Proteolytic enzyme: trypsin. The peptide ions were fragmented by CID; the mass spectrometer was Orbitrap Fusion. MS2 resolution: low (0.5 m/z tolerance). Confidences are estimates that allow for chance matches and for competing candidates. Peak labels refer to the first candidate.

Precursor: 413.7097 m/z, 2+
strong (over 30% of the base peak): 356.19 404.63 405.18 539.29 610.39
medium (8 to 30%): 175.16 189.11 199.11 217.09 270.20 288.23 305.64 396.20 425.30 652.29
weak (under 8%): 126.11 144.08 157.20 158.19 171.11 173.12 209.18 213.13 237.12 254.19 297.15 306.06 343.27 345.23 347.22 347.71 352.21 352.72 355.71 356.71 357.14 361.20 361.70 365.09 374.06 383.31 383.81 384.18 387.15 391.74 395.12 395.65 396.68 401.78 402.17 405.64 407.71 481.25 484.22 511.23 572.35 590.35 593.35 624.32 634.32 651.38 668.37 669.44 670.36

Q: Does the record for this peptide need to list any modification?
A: No modification to report.

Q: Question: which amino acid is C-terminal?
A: Arginine [R].

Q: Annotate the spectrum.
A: 157.20 (y1-H2O+); 175.16 (y1+); 189.11 (a2+); 199.11 (b2-H2O+); 217.09 (b2+); 288.23 (y2+ or b3+); 305.64 (y5++); 356.19 (y6++); 402.17 (b4+); 404.63 (precursor-H2O++); 425.30 (y3+); 511.23 (a5+); 539.29 (y4+ or b5+); 593.35 (y5-NH3+); 610.39 (y5+); 652.29 (b6+)

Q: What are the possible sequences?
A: DTANHLR (confidence 99%)

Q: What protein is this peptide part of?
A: Cytochrome c peroxidase, mitochondrial (AB1Y20_011687, A0AB34IJ87), residues 182 to 188.

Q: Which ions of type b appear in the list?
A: b2, b4 and b6.